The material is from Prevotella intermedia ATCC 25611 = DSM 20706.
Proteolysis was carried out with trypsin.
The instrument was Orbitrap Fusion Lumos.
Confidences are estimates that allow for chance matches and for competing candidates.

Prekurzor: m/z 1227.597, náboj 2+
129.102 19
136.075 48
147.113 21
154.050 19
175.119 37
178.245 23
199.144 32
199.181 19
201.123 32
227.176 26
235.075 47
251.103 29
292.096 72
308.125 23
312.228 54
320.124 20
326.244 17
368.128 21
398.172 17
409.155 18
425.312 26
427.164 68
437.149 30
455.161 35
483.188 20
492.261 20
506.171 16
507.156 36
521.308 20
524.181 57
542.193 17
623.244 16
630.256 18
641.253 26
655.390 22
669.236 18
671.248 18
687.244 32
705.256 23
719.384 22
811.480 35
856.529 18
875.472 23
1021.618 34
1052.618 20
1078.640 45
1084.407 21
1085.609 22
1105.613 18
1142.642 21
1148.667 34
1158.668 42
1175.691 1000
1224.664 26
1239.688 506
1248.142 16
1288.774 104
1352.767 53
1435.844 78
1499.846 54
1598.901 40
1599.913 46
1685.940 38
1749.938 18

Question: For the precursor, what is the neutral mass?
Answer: 2453.179 Da; that is (m/z − 1.00728) times 2.

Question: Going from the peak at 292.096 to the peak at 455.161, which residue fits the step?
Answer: That is a gap of 163.065, so it matches tyrosine (Y) (residue mass 163.063).

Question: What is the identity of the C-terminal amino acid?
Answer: Arginine, R.

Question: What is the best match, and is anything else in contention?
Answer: SM[Oxidation]GYSYSYFIPGPIGVNLGM[Oxidation]LR 0.99

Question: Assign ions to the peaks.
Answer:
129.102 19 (?)
136.075 48 (immonium Y)
147.113 21 (?)
154.050 19 (?)
175.119 37 (y1)
178.245 23 (?)
199.144 32 (?)
199.181 19 (?)
201.123 32 (?)
227.176 26 (?)
235.075 47 (b2)
251.103 29 (?)
292.096 72 (b3)
308.125 23 (internal GYS)
312.228 54 (?)
320.124 20 (?)
326.244 17 (?)
368.128 21 (internal M[Oxidation]GY)
398.172 17 (internal SYF)
409.155 18 (?)
425.312 26 (?)
427.164 68 (a4)
437.149 30 (b4-H2O)
455.161 35 (b4)
483.188 20 (?)
492.261 20 (y4)
506.171 16 (?)
507.156 36 (?)
521.308 20 (internal PGPIGV)
524.181 57 (b5-H2O)
542.193 17 (b5)
623.244 16 (?)
630.256 18 (?)
641.253 26 (b6-CH4SO)
655.390 22 (y6-CH4SO)
669.236 18 (?)
671.248 18 (?)
687.244 32 (b6-H2O)
705.256 23 (b6)
719.384 22 (y6)
811.480 35 (y8-CH4SO)
856.529 18 (?)
875.472 23 (y8)
1021.618 34 (y10-CH4SO)
1052.618 20 (?)
1078.640 45 (y11-CH4SO)
1084.407 21 (b9-H2O)
1085.609 22 (y10)
1105.613 18 (?)
1142.642 21 (y11)
1148.667 34 (?)
1158.668 42 (?)
1175.691 1000 (y12-CH4SO)
1224.664 26 (?)
1239.688 506 (y12)
1248.142 16 (?)
1288.774 104 (y13-CH4SO)
1352.767 53 (y13)
1435.844 78 (y14-CH4SO)
1499.846 54 (y14)
1598.901 40 (y15-CH4SO)
1599.913 46 (y15-CH4SO isotope)
1685.940 38 (y16-CH4SO)
1749.938 18 (y16)

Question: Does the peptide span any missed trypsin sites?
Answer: No missed cleavages.

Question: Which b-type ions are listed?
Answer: b2, b3, b4, b5 and b6.

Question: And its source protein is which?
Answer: 4Fe-4S ferredoxin (CTI18_06675, A0A2G8IC70), residues 320 to 341 (other genes whose proteins hold it: 11).

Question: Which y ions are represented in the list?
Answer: y1, y4, y6, y8, y10, y11, y12, y13, y14 and y16.